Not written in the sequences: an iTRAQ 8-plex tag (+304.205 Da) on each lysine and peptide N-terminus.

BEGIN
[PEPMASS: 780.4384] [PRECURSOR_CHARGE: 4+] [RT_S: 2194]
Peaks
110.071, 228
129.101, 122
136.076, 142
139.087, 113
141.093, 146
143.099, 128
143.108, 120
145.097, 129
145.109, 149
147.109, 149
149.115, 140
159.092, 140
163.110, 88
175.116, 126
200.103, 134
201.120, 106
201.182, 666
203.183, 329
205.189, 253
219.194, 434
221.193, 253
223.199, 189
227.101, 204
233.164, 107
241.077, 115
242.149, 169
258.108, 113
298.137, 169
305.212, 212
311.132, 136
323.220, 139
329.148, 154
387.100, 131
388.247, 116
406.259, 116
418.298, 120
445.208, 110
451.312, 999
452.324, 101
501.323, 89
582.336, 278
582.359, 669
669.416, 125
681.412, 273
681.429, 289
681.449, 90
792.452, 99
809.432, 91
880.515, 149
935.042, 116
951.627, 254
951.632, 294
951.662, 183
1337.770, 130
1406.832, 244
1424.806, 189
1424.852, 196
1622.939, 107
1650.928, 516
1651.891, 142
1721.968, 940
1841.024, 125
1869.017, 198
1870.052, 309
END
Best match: TLKPGTMSPEAFLQEAQVMK
Match probability: 0.99
Also possible: none
Molecular formula: C118[13C]21H232N33[15N]3O39S2
Calculated mass: 3117.7334 Da
Mass error: -2.9 ppm
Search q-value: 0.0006
Precursor neutral mass: 3117.724 Da
Residues whose order the peaks leave open: L2-K3, P4-M7, P9-E10, L13-E15, A16-Q17
Assigned peaks: 451.312 [y1], 1721.968 [b11], 582.359 [y2], 1650.928 [b10], 951.632 [b3], 681.429 [y3], 1406.832 [b8-H2O], 305.212 [tag ion], 1869.017 [b12], 1424.852 [b8], 298.137 [int(PEA)], 880.515 [y5], 669.416 [b7++], 935.042 [b12++], 406.259 [b1], 445.208 [int(PEAF)], 1622.939 [a10], 792.452 [y4-NH3]

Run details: The sample derives from Felis catus. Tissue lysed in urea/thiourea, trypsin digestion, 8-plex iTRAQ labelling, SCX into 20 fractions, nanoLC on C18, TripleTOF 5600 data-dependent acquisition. Conditions of this sample: time: 7 days post-infection. Peptides were generated by digestion with trypsin. Recorded on TripleTOF 5600.